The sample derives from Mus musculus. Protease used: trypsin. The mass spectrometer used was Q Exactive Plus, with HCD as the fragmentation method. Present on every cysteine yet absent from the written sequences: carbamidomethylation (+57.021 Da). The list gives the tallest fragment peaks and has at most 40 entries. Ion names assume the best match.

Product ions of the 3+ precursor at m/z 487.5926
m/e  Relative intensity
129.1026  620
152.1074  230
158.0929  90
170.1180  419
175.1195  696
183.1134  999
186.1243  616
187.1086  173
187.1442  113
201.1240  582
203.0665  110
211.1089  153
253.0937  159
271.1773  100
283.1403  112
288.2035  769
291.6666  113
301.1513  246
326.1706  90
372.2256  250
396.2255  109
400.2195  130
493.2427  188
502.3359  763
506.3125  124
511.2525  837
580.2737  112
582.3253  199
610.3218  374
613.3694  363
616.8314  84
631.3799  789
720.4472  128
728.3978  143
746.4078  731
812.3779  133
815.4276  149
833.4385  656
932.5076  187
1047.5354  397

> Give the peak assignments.
  175.1195 y1
  288.2035 y2
  502.3359 y3
  631.3799 y4
  746.4078 y5
  833.4385 y6
  932.5076 y7
  1047.5354 y8
  616.8314 y10^2
  158.0929 y1-NH3
  271.1773 y2-NH3
  613.3694 y4-H2O
  728.3978 y5-H2O
  815.4276 y6-H2O
  211.1089 b2-H2O
  396.2255 b4-H2O
  511.2525 b5-H2O
  610.3218 b6-H2O
  812.3779 b8-H2O
  201.1240 a2
  186.1243 internal-GK
  187.1086 internal-VS
  203.0665 internal-SD
  301.1513 internal-GKD
  400.2195 internal-VGKD

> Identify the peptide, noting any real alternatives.
EVGKDVSDEK[+86.0368]LR (90%)

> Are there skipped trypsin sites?
Number missed: 1, directly after K4.

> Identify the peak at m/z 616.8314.
For m/z 616.8314, the assignment is y10^2: the last 10 residues (GKDVSDEKLR), charge 2+.